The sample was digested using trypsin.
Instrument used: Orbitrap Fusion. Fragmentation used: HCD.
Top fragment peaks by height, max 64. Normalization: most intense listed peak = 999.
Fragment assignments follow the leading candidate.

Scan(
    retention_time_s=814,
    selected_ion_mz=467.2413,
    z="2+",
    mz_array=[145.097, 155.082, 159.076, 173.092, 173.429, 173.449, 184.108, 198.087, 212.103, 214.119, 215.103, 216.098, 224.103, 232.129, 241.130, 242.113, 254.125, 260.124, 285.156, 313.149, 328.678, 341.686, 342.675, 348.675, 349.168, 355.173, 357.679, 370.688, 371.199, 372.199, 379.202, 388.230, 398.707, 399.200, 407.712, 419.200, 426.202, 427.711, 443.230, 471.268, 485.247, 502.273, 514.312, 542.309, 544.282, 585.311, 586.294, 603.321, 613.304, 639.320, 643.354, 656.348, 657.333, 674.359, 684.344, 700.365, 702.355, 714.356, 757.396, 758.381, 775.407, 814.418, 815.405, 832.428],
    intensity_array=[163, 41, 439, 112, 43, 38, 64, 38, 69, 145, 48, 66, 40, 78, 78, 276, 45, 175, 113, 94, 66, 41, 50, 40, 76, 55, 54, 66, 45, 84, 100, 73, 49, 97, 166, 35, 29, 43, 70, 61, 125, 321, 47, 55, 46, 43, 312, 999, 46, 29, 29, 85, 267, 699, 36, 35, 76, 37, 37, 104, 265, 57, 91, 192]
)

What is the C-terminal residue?
Asparagine [N].

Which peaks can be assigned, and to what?
y2+ +VN = 232.129 | y3+ +R = 388.230 | y4+ +N = 502.273 | y5+ +T = 603.321 | y6+ +A = 674.359 | y7+ +T = 775.407 | y8+ +G = 832.428 | b2+ +TG = 159.076 | b3+ +T = 260.124 | b7+ = 702.355 | y2-H2O+ = 214.119 | y2-NH3+ = 215.103 | y4-NH3+ = 485.247 | y5-H2O+ = 585.311 | y5-NH3+ = 586.294 | y6-H2O+ = 656.348 | y6-NH3+ = 657.333 | y6-H2O++ = 328.678 | y7-H2O+ = 757.396 | y7-NH3+ = 758.381 | y7-H2O++ = 379.202 | y8-H2O+ = 814.418 | y8-NH3+ = 815.405 | y8-H2O++ = 407.712 | b3-H2O+ = 242.113 | b4-H2O+ = 313.149 | b7-H2O+ = 684.344 | b7-H2O++ = 342.675 | TA-CO internal = 145.097 | TA-H2O internal = 155.082 | TA internal = 173.092 | TN-H2O internal = 198.087 | TN internal = 216.098 | TNR internal = 372.199 | TNRV internal = 471.268

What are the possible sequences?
{"TGTATNRVN": "99%"}

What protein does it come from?
D-2-hydroxyacid dehydrogenase (NAD(+)) (ldhA, Q5U922), residues 324 to 332; number of other genes with the same peptide: 1.

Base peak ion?
Peak at m/z 603.321, assigned y5+: the last 5 residues (TNRVN), charge 1+.